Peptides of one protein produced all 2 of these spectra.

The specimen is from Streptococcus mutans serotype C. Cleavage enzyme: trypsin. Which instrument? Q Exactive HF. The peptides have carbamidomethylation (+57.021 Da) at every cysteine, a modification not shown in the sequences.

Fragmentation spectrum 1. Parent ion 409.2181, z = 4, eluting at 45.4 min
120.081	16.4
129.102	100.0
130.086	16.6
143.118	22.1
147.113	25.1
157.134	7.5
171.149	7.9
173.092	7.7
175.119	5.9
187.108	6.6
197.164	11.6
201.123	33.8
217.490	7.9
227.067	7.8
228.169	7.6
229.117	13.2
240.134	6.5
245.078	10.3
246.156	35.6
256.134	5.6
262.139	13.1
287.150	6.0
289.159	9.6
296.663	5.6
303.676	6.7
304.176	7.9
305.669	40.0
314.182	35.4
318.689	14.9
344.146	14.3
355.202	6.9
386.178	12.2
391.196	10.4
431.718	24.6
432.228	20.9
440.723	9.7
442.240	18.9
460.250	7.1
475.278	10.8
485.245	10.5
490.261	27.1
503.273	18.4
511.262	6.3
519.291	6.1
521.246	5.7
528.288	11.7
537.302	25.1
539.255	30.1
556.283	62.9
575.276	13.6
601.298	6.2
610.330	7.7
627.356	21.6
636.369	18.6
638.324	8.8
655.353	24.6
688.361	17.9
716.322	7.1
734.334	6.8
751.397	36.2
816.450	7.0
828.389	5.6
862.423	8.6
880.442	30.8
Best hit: GLRDNVVEDVKFDK
Match confidence: 99%
Assignments:
120.081	16.4 = immonium F
129.102	100.0 = y1-18
130.086	16.6 = y1-17
143.118	22.1 = a2
147.113	25.1 = y1
157.134	7.5 = ?
171.149	7.9 = ?
173.092	7.7 = ?
175.119	5.9 = ?
187.108	6.6 = ?
197.164	11.6 = ?
201.123	33.8 = internal-VE-28
217.490	7.9 = ?
227.067	7.8 = internal-ED-18
228.169	7.6 = internal-VK
229.117	13.2 = internal-VE
240.134	6.5 = ?
245.078	10.3 = internal-ED
246.156	35.6 = ?
256.134	5.6 = ?
262.139	13.1 = y2
287.150	6.0 = ?
289.159	9.6 = ?
296.663	5.6 = ?
303.676	6.7 = ?
304.176	7.9 = ?
305.669	40.0 = ?
314.182	35.4 = ?
318.689	14.9 = y5^2+
344.146	14.3 = internal-VED
355.202	6.9 = ?
386.178	12.2 = internal-RDN
391.196	10.4 = y3-18
431.718	24.6 = y7-18^2+
432.228	20.9 = ?
440.723	9.7 = y7^2+
442.240	18.9 = b4
460.250	7.1 = ?
475.278	10.8 = ?
485.245	10.5 = internal-RDNV
490.261	27.1 = y8^2+
503.273	18.4 = ?
511.262	6.3 = ?
519.291	6.1 = y4-18
521.246	5.7 = ?
528.288	11.7 = a5
537.302	25.1 = y4
539.255	30.1 = b5-17
556.283	62.9 = b5
575.276	13.6 = ?
601.298	6.2 = ?
610.330	7.7 = ?
627.356	21.6 = a6
636.369	18.6 = y5
638.324	8.8 = b6-17
655.353	24.6 = b6
688.361	17.9 = ?
716.322	7.1 = ?
734.334	6.8 = ?
751.397	36.2 = y6
816.450	7.0 = ?
828.389	5.6 = ?
862.423	8.6 = y7-18
880.442	30.8 = y7

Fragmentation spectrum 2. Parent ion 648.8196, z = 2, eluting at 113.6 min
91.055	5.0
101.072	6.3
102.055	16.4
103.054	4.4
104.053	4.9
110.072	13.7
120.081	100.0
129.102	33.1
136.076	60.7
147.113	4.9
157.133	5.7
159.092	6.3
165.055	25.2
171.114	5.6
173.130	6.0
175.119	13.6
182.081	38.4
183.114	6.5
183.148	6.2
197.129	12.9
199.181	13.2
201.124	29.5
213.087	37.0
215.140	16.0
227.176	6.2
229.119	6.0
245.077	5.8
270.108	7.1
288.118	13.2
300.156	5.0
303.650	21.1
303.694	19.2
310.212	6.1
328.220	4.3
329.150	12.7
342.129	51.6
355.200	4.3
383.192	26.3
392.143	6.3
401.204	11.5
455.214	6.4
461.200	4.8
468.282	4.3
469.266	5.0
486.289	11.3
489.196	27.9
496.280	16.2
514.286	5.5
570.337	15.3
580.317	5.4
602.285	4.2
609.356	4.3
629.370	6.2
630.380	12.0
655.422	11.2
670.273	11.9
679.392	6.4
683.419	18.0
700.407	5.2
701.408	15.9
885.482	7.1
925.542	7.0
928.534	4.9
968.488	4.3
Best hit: LGETILPDEFY
Match confidence: 99%
Assignments:
91.055	5.0 = ?
101.072	6.3 = ?
102.055	16.4 = immonium E
103.054	4.4 = ?
104.053	4.9 = ?
110.072	13.7 = ?
120.081	100.0 = immonium F
129.102	33.1 = ?
136.076	60.7 = immonium Y
147.113	4.9 = ?
157.133	5.7 = ?
159.092	6.3 = ?
165.055	25.2 = ?
171.114	5.6 = b2
173.130	6.0 = ?
175.119	13.6 = ?
182.081	38.4 = y1
183.114	6.5 = ?
183.148	6.2 = ?
197.129	12.9 = ?
199.181	13.2 = ?
201.124	29.5 = ?
213.087	37.0 = ?
215.140	16.0 = ?
227.176	6.2 = ?
229.119	6.0 = ?
245.077	5.8 = ?
270.108	7.1 = internal-GET-18
288.118	13.2 = internal-GET
300.156	5.0 = b3
303.650	21.1 = ?
303.694	19.2 = ?
310.212	6.1 = ?
328.220	4.3 = ?
329.150	12.7 = y2
342.129	51.6 = internal-PDE
355.200	4.3 = ?
383.192	26.3 = b4-18
392.143	6.3 = internal-DEF
401.204	11.5 = b4
455.214	6.4 = internal-LPDE
461.200	4.8 = ?
468.282	4.3 = ?
469.266	5.0 = ?
486.289	11.3 = a5
489.196	27.9 = internal-PDEF
496.280	16.2 = b5-18
514.286	5.5 = b5
570.337	15.3 = ?
580.317	5.4 = ?
602.285	4.2 = ?
609.356	4.3 = b6-18
629.370	6.2 = ?
630.380	12.0 = ?
655.422	11.2 = ?
670.273	11.9 = y5
679.392	6.4 = ?
683.419	18.0 = ?
700.407	5.2 = ?
701.408	15.9 = ?
885.482	7.1 = ?
925.542	7.0 = ?
928.534	4.9 = ?
968.488	4.3 = b9

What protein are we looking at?
Acetolactate synthase AlsS (alsS, A0AAX1K318).

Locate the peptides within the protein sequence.
GLRDNVVEDVKFDK (349-362), LGETILPDEFY (549-559).

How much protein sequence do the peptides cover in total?
Coverage 4% (25/559 residues).